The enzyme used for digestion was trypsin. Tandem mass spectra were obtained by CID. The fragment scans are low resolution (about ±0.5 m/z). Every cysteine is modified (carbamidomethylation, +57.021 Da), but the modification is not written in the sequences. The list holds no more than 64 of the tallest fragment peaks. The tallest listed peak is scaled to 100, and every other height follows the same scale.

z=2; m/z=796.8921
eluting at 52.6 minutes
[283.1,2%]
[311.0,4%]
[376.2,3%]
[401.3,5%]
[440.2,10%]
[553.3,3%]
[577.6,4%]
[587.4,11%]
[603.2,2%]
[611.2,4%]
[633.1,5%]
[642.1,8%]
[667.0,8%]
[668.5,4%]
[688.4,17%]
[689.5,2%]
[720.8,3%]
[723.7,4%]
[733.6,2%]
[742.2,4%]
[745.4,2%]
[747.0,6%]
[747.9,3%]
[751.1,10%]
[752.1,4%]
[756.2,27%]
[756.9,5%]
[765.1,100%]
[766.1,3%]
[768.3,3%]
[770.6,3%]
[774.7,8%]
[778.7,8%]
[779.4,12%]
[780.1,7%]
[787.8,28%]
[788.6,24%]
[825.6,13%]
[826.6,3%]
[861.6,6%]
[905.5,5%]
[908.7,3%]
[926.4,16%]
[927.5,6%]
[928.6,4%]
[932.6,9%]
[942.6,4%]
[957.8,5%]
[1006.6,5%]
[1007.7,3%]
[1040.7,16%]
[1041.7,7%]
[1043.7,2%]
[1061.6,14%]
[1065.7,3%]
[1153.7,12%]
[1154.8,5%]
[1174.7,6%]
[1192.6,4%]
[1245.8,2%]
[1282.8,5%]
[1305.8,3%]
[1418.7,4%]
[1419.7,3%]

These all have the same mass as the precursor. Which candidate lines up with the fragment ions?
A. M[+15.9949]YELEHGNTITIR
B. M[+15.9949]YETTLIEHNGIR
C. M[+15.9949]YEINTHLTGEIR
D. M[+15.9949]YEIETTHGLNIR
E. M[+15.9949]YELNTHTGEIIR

The peptide is M[+15.9949]YELNTHTGEIIR (E).

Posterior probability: 99%
Peak labels:
401.3  y3
587.4  y5
688.4  y6
825.6  y7
926.4  y8
1040.7  y9
1153.7  y10
577.6  y10 2+
1282.8  y11
642.1  y11 2+
311.0  b2
440.2  b3
553.3  b4
768.3  b6
905.5  b7
1006.6  b8
1192.6  b10
1305.8  b11
1418.7  b12
908.7  y8-H2O
283.1  a2
787.8  p-H2O 2+
689.5  y6 M+1
826.6  y7 M+1
927.5  y8 M+1
1007.7  b8 M+1
1041.7  y9 M+1
1154.8  y10 M+1
1419.7  b12 M+1